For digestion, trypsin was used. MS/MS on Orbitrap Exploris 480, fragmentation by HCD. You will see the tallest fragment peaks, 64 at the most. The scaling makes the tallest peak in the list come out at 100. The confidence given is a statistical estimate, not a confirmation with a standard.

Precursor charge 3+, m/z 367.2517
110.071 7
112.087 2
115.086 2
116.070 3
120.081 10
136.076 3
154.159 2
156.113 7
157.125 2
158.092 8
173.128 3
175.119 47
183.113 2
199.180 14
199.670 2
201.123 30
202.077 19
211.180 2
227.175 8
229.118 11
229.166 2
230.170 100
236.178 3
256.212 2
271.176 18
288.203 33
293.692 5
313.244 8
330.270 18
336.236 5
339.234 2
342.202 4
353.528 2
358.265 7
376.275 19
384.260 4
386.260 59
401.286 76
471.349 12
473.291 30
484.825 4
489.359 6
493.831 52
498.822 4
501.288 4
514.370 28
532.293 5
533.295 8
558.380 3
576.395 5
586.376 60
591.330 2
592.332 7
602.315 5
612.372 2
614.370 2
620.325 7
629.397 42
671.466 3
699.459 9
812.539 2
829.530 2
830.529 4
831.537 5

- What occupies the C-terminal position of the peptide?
  R (arginine).

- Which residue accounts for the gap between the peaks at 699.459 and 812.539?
  Measured gap 113.080 versus residue mass 113.084: a match to leucine or isoleucine (L/I).

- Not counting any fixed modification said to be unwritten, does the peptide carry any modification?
  Yes, the peptide has a TMT 6/10/11-plex tag on K2.

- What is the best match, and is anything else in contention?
    IK[+229.1629]DLIIR, very high

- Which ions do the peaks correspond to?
  112.087 [immonium R-NH3], 158.092 [y1-NH3], 175.119 [y1], 201.123 [DL-CO internal], 227.175 [b2-H2O++], 229.118 [DL internal], 230.170 [cleaved tag], 236.178 [b2++], 271.176 [y2-NH3], 288.203 [y2], 293.692 [b3++], 342.202 [DLI internal], 384.260 [y3-NH3], 401.286 [y3], 471.349 [b2], 473.291 [K[+229.1629]D internal], 484.825 [y6-H2O++], 493.831 [y6++], 514.370 [y4], 558.380 [a3], 586.376 [b3], 612.372 [y5-NH3], 629.397 [y5], 671.466 [a4], 699.459 [b4], 812.539 [b5]

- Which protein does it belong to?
  AMP-binding protein (EG352_10580, A0AAD1DV91, Chryseobacterium indologenes), residues 429 to 435; number of other genes with the same peptide: 5.